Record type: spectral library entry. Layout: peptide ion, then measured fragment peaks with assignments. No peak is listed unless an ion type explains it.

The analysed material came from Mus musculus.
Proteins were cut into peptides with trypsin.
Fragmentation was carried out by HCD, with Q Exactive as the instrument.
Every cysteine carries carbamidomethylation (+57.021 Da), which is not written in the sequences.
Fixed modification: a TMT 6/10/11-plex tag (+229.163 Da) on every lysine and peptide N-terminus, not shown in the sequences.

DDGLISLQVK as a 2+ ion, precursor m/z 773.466
101.072	3	Q immonium
173.129	4	internal IS-CO
201.124	4	internal IS
230.170	100	whole tag
329.183	3	internal SLQ
345.197	27	b1
376.276	81	y1
460.224	61	b2
475.344	27	y2
517.246	26	b3
585.394	3	y3-H2O
586.374	6	y3-NH3
602.335	34	a4
603.403	17	y3
630.329	50	b4
715.419	8	a5
716.488	10	y4
743.413	23	b5
764.463	3	precursor-H2O(2+)
764.961	4	precursor-H2O(2+) M+1
803.519	27	y5
812.435	13	b6-H2O
830.446	13	b6
915.534	2	a7
916.605	11	y6
925.517	10	b7-H2O
943.528	11	b7
1071.590	15	b8
1086.711	11	y8
1170.657	5	b9
Assignment confidence: confident

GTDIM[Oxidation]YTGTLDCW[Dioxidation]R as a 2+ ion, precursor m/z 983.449
112.087	5	R-NH3 immonium
133.043	3	C(cam) immonium
136.076	5	Y immonium
158.093	8	y1-NH3
175.119	16	y1
230.170	48	whole tag
259.197	6	a1
287.192	14	b1
360.245	8	a2
376.162	22	y2-NH3
388.240	10	b2
393.188	4	y2
475.271	5	a3
503.267	100	b3
536.193	5	y3-NH3
553.219	49	y3
588.356	13	a4
616.351	20	b4
651.220	4	y4-NH3
668.247	4	y4
699.388	12	b5-CH4SO
862.450	6	b6-CH4SO
939.401	8	y7
951.449	25	precursor-CH4SO(2+)
951.951	32	precursor-CH4SO(2+) M+1
1040.444	4	y8
1203.517	3	y9
1286.546	7	y10-CH4SO
1349.684	4	b11-CH4SO
1399.630	9	y11-CH4SO
Assignment confidence: fairly confident

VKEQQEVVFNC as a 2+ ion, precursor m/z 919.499
120.081	15	F immonium
133.043	4	C(cam) immonium
179.049	12	y1
219.149	3	internal VF-CO
230.170	21	whole tag
247.144	2	internal VF
262.118	6	internal FN
275.081	2	y2-H2O
276.065	8	y2-NH3
293.091	9	y2
301.244	5	a1
329.239	6	b1
423.133	4	y3-NH3
440.160	2	y3
536.332	22	b5(2+)
592.340	4	b6-NH3(2+)
600.853	100	b6(2+)
641.877	2	b7-NH3(2+)
650.387	39	b7(2+)
686.497	3	b2
699.921	11	b8(2+)
815.541	3	b3
943.604	3	b4
1071.662	2	b5
1172.706	1	a6
1200.699	7	b6
1271.777	1	a7
1299.768	4	b7
1398.837	1	b8
Assignment confidence: confident